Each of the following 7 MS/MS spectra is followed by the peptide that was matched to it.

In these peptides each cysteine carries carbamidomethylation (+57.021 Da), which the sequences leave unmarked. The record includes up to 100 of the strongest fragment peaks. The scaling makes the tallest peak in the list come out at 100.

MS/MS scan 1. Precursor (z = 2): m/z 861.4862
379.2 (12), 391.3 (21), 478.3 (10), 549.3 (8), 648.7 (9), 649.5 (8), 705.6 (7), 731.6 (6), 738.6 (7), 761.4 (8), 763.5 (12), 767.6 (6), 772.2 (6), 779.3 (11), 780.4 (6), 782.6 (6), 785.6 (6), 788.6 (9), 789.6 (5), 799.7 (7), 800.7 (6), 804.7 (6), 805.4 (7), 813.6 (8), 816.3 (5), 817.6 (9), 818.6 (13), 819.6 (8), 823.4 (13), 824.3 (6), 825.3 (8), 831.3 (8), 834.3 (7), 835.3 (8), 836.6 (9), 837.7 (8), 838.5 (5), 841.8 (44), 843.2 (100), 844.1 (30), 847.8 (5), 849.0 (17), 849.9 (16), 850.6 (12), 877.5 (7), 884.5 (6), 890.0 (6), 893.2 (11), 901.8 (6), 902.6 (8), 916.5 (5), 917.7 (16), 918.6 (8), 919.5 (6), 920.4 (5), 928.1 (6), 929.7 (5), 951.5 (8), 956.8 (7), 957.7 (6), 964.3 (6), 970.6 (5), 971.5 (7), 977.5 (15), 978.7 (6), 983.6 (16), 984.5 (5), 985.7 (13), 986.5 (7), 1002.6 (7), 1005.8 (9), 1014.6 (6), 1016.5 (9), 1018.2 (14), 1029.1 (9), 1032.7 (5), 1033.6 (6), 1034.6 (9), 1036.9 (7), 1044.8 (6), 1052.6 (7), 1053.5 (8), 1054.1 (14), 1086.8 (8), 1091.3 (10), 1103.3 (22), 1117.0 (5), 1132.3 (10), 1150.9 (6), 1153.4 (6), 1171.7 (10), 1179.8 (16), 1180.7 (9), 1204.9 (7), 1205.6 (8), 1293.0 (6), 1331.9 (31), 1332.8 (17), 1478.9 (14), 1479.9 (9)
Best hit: LQGMIYVVSQVLFPK - 0.90
Labelled peaks: 391.3 -> y_3, 731.6 -> y_6, 818.6 -> y_7, 819.6 -> y_7 M+1, 917.7 -> y_8, 918.6 -> y_8 M+1, 1179.8 -> y_10, 1180.7 -> y_10 M+1, 1293.0 -> y_11, 1331.9 -> b_12, 1332.8 -> b_12 M+1, 1478.9 -> b_13, 1479.9 -> b_13 M+1

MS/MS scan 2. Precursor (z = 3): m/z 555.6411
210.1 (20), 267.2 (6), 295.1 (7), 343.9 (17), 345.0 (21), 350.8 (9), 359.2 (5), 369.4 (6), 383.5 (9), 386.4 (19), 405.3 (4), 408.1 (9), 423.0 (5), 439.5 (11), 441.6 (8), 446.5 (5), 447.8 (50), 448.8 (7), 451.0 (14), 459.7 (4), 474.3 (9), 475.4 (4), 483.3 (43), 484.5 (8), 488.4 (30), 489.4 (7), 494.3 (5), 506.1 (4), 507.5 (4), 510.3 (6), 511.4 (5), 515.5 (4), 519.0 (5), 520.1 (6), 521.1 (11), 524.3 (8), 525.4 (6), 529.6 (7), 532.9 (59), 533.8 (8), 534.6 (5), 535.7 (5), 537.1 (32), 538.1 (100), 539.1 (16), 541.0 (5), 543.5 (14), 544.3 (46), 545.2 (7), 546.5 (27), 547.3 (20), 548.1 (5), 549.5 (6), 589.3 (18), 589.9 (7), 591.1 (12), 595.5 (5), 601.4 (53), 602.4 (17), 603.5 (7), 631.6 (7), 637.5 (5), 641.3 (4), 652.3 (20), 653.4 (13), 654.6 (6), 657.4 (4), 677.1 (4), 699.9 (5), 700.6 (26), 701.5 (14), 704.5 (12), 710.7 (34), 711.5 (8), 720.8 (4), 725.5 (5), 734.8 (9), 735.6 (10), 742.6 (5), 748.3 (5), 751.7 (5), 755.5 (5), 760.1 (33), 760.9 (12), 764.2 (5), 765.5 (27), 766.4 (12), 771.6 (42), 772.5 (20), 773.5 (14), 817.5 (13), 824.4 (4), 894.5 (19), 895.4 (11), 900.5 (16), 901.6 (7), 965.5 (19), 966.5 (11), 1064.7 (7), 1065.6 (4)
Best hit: VPPEDNIEAVLEIVK - 0.99
Labelled peaks: 350.8 -> y_6²⁺, 383.5 -> b_7²⁺, 386.4 -> y_7²⁺, 405.3 -> b_4-H2O, 447.8 -> b_8²⁺, 451.0 -> y_8²⁺, 474.3 -> b_9-H2O²⁺, 483.3 -> b_9²⁺, 488.4 -> y_4, 489.4 -> y_4 M+1, 507.5 -> y_9²⁺, 532.9 -> b_10²⁺, 589.3 -> b_11²⁺, 601.4 -> y_5, 602.4 -> y_5 M+1, 652.3 -> b_6, 700.6 -> y_6, 701.5 -> y_6 M+1, 710.7 -> b_13²⁺, 734.8 -> y_13²⁺, 760.1 -> b_14²⁺, 765.5 -> b_7, 766.4 -> b_7 M+1, 771.6 -> y_7, 772.5 -> y_7 M+1, 894.5 -> b_8, 895.4 -> b_8 M+1, 900.5 -> y_8, 901.6 -> y_8 M+1, 965.5 -> b_9, 966.5 -> b_9 M+1, 1064.7 -> b_10, 1065.6 -> b_10 M+1

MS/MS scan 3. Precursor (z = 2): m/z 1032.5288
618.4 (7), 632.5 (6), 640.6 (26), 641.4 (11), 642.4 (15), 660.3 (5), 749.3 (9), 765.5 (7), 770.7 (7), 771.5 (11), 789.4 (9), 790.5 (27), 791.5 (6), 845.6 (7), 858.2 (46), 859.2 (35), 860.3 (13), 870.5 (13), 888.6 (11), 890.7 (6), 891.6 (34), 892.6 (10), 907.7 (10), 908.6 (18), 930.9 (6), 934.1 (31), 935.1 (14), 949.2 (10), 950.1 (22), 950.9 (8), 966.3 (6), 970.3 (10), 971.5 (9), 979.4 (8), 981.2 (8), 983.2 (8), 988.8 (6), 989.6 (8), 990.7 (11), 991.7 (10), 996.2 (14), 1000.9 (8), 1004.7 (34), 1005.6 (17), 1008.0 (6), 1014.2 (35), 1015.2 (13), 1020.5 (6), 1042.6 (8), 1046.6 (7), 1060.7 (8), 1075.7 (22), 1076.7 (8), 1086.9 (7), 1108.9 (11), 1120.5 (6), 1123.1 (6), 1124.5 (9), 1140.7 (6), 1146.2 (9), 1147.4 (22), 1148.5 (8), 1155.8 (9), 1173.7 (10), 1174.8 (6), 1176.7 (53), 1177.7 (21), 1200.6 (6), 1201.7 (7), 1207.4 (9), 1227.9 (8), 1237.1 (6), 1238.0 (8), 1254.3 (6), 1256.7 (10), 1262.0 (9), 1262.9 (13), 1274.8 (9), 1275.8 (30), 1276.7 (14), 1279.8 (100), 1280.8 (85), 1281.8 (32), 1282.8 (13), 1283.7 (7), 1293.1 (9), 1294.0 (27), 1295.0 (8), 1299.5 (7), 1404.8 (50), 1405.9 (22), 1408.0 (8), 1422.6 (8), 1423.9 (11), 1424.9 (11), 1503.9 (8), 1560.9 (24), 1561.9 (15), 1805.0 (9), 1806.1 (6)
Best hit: FGEGLGVEVTALTGDTAADLK - 0.99
Labelled peaks: 618.4 -> y_6, 632.5 -> a_7, 642.4 -> b_7-H2O, 660.3 -> b_7, 771.5 -> b_8-H2O, 789.4 -> b_8, 790.5 -> y_8, 791.5 -> y_8 M+1, 870.5 -> b_9-H2O, 888.6 -> b_9, 891.6 -> y_9, 892.6 -> y_9 M+1, 989.6 -> b_10, 1004.7 -> y_10, 1005.6 -> y_10 M+1, 1042.6 -> b_11-H2O, 1060.7 -> b_11, 1075.7 -> y_11, 1076.7 -> y_11 M+1, 1155.8 -> b_12-H2O, 1173.7 -> b_12, 1174.8 -> b_12 M+1, 1176.7 -> y_12, 1177.7 -> y_12 M+1, 1256.7 -> b_13-H2O, 1274.8 -> b_13, 1275.8 -> y_13, 1276.7 -> y_13 M+1, 1404.8 -> y_14, 1405.9 -> y_14 M+1, 1503.9 -> y_15, 1560.9 -> y_16, 1561.9 -> y_16 M+1, 1805.0 -> b_19, 1806.1 -> b_19 M+1

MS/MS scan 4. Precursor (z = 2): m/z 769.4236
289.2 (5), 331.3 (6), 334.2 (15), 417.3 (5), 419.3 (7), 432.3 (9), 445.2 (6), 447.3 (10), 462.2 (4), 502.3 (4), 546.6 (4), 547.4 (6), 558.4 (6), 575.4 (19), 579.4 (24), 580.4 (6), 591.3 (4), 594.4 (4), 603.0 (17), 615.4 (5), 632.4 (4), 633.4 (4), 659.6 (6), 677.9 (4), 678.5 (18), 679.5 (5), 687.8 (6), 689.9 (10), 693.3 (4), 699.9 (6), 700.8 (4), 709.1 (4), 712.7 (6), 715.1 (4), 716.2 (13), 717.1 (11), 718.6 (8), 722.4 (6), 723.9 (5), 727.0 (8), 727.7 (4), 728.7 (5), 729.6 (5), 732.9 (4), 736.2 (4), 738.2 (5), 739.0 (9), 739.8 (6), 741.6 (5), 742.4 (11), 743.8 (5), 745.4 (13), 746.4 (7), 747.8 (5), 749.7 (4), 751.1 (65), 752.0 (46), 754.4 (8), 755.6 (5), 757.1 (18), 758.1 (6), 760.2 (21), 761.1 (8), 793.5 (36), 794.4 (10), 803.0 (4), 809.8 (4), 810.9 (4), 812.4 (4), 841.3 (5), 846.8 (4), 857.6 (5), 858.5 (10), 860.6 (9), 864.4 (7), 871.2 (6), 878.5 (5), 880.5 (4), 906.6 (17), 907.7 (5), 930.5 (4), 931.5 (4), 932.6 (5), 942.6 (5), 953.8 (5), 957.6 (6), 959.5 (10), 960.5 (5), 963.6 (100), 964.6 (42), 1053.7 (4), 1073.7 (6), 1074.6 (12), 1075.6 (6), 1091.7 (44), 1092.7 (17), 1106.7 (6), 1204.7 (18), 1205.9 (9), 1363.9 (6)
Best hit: YGILQGLDVFTGVR - 0.99
Labelled peaks: 331.3 -> y_3, 334.2 -> b_3, 419.3 -> a_4, 432.3 -> y_4, 447.3 -> b_4, 547.4 -> a_5, 558.4 -> b_5-NH3, 575.4 -> b_5, 579.4 -> y_5, 580.4 -> y_5 M+1, 603.0 -> y_11²⁺, 615.4 -> b_6-NH3, 632.4 -> b_6, 678.5 -> y_6, 679.5 -> y_6 M+1, 745.4 -> b_7, 746.4 -> b_7 M+1, 760.2 -> p-H2O²⁺, 793.5 -> y_7, 794.4 -> y_7 M+1, 860.6 -> b_8, 906.6 -> y_8, 907.7 -> y_8 M+1, 931.5 -> a_9, 942.6 -> b_9-NH3, 959.5 -> b_9, 960.5 -> b_9 M+1, 963.6 -> y_9, 964.6 -> y_9 M+1, 1073.7 -> y_10-H2O, 1074.6 -> y_10-NH3, 1075.6 -> y_10-NH3 M+1, 1091.7 -> y_10, 1092.7 -> y_10 M+1, 1106.7 -> b_10, 1204.7 -> y_11, 1205.9 -> y_11 M+1, 1363.9 -> b_13

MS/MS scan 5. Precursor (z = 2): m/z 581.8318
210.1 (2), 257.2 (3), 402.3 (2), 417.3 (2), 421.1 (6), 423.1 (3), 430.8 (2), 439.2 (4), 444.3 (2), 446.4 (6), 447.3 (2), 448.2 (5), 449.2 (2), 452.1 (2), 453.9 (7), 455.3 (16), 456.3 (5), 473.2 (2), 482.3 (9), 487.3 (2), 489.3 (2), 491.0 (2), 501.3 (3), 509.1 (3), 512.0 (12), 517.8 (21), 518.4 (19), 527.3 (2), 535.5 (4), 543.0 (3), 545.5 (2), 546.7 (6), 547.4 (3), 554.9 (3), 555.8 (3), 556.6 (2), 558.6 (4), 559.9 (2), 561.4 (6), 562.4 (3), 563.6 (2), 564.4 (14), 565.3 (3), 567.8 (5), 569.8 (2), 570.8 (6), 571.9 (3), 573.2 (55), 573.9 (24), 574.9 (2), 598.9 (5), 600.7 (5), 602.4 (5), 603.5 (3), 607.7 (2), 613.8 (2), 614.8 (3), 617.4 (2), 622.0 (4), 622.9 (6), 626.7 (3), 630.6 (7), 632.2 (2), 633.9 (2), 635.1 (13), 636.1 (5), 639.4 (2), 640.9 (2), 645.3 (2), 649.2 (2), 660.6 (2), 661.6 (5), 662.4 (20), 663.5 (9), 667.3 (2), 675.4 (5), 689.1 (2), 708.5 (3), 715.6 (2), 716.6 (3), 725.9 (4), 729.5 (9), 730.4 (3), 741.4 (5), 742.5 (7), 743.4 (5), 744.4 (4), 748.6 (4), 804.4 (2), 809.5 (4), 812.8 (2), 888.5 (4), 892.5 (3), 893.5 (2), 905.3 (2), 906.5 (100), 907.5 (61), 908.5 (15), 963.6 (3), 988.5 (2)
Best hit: GAKPTFISSVR - 0.99
Labelled peaks: 448.2 -> y_4, 449.2 -> y_4 M+1, 455.3 -> b_5, 456.3 -> b_5 M+1, 517.8 -> y_9²⁺, 561.4 -> y_5, 573.2 -> p-H2O²⁺, 602.4 -> b_6, 708.5 -> y_6, 715.6 -> b_7, 809.5 -> y_7, 888.5 -> y_8-H2O, 906.5 -> y_8, 907.5 -> y_8 M+1

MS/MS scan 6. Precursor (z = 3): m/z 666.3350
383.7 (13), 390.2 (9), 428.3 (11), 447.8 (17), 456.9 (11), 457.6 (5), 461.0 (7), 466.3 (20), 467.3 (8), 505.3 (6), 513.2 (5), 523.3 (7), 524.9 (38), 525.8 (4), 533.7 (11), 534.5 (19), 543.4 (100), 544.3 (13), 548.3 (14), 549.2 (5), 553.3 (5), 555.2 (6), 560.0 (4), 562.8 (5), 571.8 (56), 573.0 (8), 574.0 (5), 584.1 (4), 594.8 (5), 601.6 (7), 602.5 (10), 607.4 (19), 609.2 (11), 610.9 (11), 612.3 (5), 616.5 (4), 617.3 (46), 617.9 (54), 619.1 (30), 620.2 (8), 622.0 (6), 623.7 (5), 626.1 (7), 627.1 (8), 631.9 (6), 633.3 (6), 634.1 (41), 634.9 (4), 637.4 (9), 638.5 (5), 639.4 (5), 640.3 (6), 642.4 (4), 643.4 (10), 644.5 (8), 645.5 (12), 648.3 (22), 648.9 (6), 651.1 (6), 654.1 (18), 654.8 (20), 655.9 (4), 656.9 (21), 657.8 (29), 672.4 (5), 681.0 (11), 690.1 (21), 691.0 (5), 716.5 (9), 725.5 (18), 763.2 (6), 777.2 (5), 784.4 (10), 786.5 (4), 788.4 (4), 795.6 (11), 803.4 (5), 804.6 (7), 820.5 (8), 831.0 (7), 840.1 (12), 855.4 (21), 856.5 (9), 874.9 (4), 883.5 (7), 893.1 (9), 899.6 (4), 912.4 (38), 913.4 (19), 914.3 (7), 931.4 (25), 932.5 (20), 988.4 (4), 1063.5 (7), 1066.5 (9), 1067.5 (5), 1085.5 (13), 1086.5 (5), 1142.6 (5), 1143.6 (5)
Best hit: RGQGGVGTAAGPGPGSAASAASGR - 0.99
Labelled peaks: 390.2 -> y_4, 428.3 -> b_10²⁺ or a_5, 456.9 -> b_11²⁺, 466.3 -> y_11²⁺, 505.3 -> b_12²⁺, 524.9 -> b_13-H2O²⁺, 533.7 -> b_13²⁺, 543.4 -> y_13²⁺, 548.3 -> y_6, 549.2 -> y_6 M+1, 555.2 -> b_6, 571.8 -> y_14²⁺, 607.4 -> y_15²⁺, 610.9 -> b_15²⁺, 612.3 -> b_7, 645.5 -> b_16-H2O²⁺, 681.0 -> b_17-H2O²⁺, 690.1 -> b_17²⁺ or y_8, 716.5 -> b_18-H2O²⁺, 725.5 -> b_18²⁺, 784.4 -> b_9, 795.6 -> b_20-H2O²⁺, 840.1 -> b_21²⁺, 855.4 -> b_10, 856.5 -> b_10 M+1, 912.4 -> b_11, 931.4 -> y_11, 988.4 -> y_12, 1066.5 -> b_13, 1085.5 -> y_13, 1086.5 -> y_13 M+1, 1142.6 -> y_14

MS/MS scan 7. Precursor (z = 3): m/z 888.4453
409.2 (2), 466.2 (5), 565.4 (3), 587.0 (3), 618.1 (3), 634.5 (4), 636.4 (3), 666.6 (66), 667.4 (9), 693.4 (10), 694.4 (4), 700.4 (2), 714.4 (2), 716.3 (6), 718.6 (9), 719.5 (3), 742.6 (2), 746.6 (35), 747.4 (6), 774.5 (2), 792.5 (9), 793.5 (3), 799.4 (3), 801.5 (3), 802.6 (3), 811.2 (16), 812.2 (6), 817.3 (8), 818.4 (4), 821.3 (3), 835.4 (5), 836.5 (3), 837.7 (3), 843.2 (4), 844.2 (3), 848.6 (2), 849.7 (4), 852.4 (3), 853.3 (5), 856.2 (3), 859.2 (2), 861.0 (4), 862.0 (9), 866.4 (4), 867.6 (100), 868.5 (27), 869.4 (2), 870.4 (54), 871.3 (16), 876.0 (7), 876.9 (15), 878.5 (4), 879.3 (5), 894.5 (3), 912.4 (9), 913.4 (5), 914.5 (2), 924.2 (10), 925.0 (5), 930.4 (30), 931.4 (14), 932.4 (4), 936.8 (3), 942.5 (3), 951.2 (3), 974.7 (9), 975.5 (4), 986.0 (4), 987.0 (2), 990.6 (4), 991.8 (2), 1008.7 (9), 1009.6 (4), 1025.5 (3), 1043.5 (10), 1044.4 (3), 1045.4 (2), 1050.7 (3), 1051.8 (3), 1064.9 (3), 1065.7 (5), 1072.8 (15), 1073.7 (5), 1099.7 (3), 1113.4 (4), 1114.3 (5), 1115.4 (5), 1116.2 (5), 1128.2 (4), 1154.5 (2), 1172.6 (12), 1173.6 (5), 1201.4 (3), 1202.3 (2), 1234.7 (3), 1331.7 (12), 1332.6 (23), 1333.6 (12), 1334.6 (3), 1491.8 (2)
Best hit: ETCEPVTIIECPPM[+15.9949]VVVGAVGYVK - 0.99
Labelled peaks: 466.2 -> y_4, 565.4 -> y_5, 636.4 -> y_6, 666.6 -> y_13²⁺, 693.4 -> y_7, 694.4 -> y_7 M+1, 716.3 -> b_6, 746.6 -> y_14²⁺, 774.5 -> y_8-H2O, 792.5 -> y_8, 793.5 -> y_8 M+1, 799.4 -> b_7-H2O, 811.2 -> y_15²⁺, 817.3 -> b_7, 818.4 -> b_7 M+1, 867.6 -> y_16²⁺, 912.4 -> b_8-H2O, 913.4 -> b_8-H2O M+1, 924.2 -> y_17²⁺, 930.4 -> b_8, 931.4 -> b_8 M+1, 974.7 -> y_18²⁺, 986.0 -> b_17²⁺, 990.6 -> y_10, 1025.5 -> b_9-H2O, 1043.5 -> b_9, 1044.4 -> b_9 M+1, 1072.8 -> y_20²⁺, 1172.6 -> b_10, 1173.6 -> b_10 M+1, 1234.7 -> y_12, 1331.7 -> y_13, 1332.6 -> b_11, 1333.6 -> b_11 M+1, 1491.8 -> y_14

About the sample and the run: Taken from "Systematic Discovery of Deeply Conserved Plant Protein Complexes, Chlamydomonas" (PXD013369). The biological material was derived from Chlamydomonas reinhardtii. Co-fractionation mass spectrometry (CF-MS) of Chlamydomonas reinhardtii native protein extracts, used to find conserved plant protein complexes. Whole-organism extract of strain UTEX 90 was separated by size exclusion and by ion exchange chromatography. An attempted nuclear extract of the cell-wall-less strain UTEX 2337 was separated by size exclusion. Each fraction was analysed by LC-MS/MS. enzyme=trypsin. Low-resolution MS/MS; allow 0.5 m/z on fragment masses.